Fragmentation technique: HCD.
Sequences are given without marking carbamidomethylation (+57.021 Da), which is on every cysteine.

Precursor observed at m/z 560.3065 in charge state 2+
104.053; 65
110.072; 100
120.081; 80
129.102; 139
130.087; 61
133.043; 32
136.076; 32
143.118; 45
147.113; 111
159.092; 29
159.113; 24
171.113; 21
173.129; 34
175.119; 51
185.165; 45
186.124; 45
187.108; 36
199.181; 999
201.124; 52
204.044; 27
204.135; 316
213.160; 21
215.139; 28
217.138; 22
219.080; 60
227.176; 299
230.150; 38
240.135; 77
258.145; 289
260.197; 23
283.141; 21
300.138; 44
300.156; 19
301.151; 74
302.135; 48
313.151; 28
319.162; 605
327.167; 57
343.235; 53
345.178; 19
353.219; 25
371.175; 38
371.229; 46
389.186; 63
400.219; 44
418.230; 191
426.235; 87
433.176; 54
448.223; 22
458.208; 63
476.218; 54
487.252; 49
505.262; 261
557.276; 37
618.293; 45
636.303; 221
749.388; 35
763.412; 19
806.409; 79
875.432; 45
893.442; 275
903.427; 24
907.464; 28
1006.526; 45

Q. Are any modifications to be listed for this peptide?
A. Yes, list deamidation on N9.

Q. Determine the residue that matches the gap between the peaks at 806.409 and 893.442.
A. Peak-to-peak difference 87.033; matches serine (S), residue mass 87.032.

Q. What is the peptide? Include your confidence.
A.
1) ILSGIMSVN(deam)GK - high

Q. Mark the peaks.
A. 104.053 imm M, 129.102 y1-H2O, 130.087 y1-NH3, 143.118 int. GI-CO, 147.113 y1, 171.113 int. GI, 173.129 int. LS-CO, 186.124 y2-H2O, 187.108 y2-NH3, 199.181 a2, 201.124 int. LS, 204.135 y2, 219.080 int. MS, 227.176 b2, 240.135 int. LSG-H2O, 258.145 int. LSG, 301.151 y3-H2O, 302.135 y3-NH3, 319.162 y3, 343.235 a4, 353.219 b4-H2O, 371.229 b4, 389.186 int. SGIM, 400.219 y4-H2O, 418.230 y4, 433.176 int. MSVN(deam), 487.252 y5-H2O, 505.262 y5, 618.293 y6-H2O, 636.303 y6, 749.388 y7, 806.409 y8, 875.432 y9-H2O, 893.442 y9, 1006.526 y10